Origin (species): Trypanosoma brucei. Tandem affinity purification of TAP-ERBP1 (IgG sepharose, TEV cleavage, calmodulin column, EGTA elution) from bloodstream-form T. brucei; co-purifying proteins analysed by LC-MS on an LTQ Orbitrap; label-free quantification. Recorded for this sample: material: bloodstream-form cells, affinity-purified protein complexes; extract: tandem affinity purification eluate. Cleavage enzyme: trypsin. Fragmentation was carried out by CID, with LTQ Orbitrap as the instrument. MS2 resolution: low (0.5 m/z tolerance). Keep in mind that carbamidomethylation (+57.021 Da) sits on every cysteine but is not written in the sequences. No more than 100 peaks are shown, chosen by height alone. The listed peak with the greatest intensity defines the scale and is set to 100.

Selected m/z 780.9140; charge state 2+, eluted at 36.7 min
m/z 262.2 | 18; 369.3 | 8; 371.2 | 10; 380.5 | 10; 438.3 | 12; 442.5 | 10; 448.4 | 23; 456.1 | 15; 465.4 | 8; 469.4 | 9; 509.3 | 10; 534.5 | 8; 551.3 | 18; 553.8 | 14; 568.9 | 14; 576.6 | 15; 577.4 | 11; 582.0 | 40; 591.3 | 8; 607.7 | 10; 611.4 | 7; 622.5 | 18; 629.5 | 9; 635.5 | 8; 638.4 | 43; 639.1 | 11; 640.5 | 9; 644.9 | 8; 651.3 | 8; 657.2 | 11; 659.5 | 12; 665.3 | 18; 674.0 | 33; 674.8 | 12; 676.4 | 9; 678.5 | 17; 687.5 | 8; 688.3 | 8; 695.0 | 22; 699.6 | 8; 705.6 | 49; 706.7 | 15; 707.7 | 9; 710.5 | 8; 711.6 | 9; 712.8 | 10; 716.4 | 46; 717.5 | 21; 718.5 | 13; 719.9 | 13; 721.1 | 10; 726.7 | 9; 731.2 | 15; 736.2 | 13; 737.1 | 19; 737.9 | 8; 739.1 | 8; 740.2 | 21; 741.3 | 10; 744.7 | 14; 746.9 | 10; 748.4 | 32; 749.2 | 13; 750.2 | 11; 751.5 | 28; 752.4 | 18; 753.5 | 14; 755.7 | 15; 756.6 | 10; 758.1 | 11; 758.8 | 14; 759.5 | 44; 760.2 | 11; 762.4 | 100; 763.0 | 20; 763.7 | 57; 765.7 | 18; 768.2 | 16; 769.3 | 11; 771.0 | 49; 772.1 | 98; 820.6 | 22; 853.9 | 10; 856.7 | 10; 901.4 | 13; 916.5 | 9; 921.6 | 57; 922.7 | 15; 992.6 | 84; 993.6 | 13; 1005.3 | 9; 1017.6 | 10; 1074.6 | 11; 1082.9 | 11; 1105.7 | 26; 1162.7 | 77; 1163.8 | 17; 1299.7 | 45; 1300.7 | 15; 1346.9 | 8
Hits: {"LTAIGLATDEKGESR": "very high"}
Modifications: none
Molecular formula: C65H113N19O25
Calculated monoisotopic mass: 1559.8155 Da
Explained intensity: 40%
Cleavages seen: 11 of 14
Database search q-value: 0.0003
Species: Trypanosoma brucei
Order taken from the database: L1-T2, G12-E13, S14-R15
Identified fragments:
- y2, 262.2
- b5-H2O, 438.3
- y4, 448.4
- y5, 576.6
- y11++, 582.0
- b7-H2O, 622.5
- y12++, 638.4
- b7, 640.5
- y13++, 674.0
- y6-H2O, 687.5
- y6, 705.6
- y6 iso1, 706.7
- prec-H2O++, 772.1
- y7, 820.6
- b9, 856.7
- y8, 921.6
- y8 iso1, 922.7
- y9, 992.6
- y9 iso1, 993.6
- y10, 1105.7
- y11, 1162.7
- y11 iso1, 1163.8
- b13, 1299.7
- b13 iso1, 1300.7
- y13, 1346.9